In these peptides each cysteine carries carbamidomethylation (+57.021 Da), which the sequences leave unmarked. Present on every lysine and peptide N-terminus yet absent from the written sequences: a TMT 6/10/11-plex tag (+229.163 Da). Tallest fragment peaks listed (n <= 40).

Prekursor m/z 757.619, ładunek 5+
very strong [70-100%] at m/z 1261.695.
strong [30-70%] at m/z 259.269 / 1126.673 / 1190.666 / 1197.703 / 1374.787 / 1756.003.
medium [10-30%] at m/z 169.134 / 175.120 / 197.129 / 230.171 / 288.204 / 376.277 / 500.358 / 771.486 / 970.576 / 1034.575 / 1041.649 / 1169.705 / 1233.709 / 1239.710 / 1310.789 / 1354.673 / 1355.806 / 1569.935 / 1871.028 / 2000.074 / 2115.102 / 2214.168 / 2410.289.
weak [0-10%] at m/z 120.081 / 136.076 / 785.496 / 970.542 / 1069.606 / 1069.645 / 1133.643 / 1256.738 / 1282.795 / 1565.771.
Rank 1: M[+15.9949]KDANVGAIPVVDEDGETLVGIVTDRDLVLR
Reliability: 0.99
Chemical formula: C158[13C]8H281N41[15N]2O54S
Theoretical neutral mass: 3783.0494 Da
Share of listed intensity explained: 84%
Protein match: Uncharacterized protein YlbB (ylbB, O34682)
Location: 28-58
Neutral mass: 3783.059 Da
Peaks accounted for: 169.134 int. PV-CO, 175.120 y1, 197.129 int. PV, 230.171 cleaved tag, 288.204 y2, 500.358 y4, 771.486 y6, 785.496 b3-CH4SO, 970.542 y8-NH3, 970.576 b5-CH4SO, 1034.575 b5, 1069.606 y9-NH3, 1069.645 b6-CH4SO, 1126.673 b7-CH4SO, 1133.643 b6, 1190.666 b7, 1197.703 b8-CH4SO, 1233.709 a8, 1239.710 y11-NH3, 1256.738 y11, 1261.695 b8, 1310.789 b9-CH4SO, 1355.806 y12, 1374.787 b9, 1569.935 y14, 1756.003 y16, 1871.028 y17, 2000.074 y18, 2115.102 y19, 2214.168 y20, 2410.289 y22

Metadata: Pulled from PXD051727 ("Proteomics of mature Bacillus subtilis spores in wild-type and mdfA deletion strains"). The material is from Bacillus subtilis PY79. Sample details: strain: PY79; material: mature spores; extract: high pH reversed-phase peptide fraction; fraction: 3. Protein cleavage by trypsin. These spectra were measured on Orbitrap Fusion.